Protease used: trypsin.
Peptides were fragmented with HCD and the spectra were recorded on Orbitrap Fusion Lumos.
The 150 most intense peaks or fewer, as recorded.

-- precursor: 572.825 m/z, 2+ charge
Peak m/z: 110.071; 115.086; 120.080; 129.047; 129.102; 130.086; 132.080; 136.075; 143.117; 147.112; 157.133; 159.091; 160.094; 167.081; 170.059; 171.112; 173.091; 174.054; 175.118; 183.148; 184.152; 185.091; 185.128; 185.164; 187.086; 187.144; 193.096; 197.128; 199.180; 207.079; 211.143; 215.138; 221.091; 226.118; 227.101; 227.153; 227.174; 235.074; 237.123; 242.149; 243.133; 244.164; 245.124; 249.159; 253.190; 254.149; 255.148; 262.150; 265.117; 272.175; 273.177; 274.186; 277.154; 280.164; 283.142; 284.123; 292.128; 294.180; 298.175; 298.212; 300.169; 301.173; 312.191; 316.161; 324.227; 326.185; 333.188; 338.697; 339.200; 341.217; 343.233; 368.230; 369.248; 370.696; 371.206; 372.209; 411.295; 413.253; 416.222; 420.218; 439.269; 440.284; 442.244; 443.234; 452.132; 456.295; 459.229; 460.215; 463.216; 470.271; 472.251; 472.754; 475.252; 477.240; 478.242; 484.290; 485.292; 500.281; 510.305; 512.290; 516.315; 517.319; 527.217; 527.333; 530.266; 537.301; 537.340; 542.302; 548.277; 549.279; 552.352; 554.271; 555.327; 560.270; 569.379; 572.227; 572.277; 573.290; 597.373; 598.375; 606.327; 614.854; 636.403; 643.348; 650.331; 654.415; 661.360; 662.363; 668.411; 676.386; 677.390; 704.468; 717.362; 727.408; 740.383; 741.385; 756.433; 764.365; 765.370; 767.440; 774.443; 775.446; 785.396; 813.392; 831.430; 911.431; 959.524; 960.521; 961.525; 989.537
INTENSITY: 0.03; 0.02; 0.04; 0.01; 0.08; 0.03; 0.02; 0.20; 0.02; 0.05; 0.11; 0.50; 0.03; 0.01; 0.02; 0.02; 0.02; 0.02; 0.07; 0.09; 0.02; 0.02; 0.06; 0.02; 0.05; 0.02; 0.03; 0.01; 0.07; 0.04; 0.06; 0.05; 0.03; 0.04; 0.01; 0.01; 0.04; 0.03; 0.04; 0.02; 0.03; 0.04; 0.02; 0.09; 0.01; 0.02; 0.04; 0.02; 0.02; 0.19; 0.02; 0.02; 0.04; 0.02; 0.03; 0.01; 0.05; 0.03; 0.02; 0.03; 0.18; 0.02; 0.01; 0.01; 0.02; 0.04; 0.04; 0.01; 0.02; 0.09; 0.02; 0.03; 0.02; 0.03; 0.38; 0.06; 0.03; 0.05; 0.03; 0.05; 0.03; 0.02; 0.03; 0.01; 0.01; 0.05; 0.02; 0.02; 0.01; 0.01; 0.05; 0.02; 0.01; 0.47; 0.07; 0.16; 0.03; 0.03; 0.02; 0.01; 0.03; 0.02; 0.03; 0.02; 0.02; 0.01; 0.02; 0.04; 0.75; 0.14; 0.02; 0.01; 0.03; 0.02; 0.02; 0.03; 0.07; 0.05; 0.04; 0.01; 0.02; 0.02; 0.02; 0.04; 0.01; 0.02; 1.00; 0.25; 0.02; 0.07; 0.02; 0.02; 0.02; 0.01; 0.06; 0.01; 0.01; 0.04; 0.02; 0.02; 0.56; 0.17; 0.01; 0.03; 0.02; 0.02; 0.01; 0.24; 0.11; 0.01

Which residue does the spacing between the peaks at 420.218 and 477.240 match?
A residue mass of 57.021, that of glycine (G), matches the observed gap of 57.022.

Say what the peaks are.
175.12 y1; 262.15 y2; 333.19 y3; 420.22 y4; 477.24 y5; 548.28 y6; 661.36 y7; 774.44 y8; 960.52 y9; 537.30 y10^2+; 185.13 b2; 371.21 b3; 484.29 b4; 597.37 b5; 668.41 b6; 245.12 y2-17; 316.16 y3-17; 459.23 y5-18; 460.22 y5-17; 530.27 y6-18; 643.35 y7-18; 756.43 y8-18; 472.25 y9-17^2+; 157.13 a2; 456.30 a4; 569.38 a5; 199.18 internal LL-28; 227.17 internal LL; 242.15 internal LAG; 272.18 internal LW-28; 298.21 internal LLA; 300.17 internal LW; 413.25 internal LWL; 159.09 imm. W; 160.09 imm. W isotope; 273.18 internal LW-28 isotope; 301.17 internal LW isotope; 372.21 b3 isotope; 472.75 y9-17^2+ isotope; 478.24 y5 isotope; 485.29 b4 isotope; 549.28 y6 isotope; 598.38 b5 isotope; 662.36 y7 isotope; 775.45 y8 isotope; 961.53 y9 isotope

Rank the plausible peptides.
ALWLLAGSASR - 99%

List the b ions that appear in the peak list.
b2, b3, b4, b5 and b6.

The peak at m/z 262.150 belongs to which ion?
m/z 262.150 is labelled y2, which refers to the last 2 residues (SR), charge 1+.

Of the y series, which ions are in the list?
y1, y2, y3, y4, y5, y6, y7, y8, y9 and y10.

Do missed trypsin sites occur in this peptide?
Zero missed sites.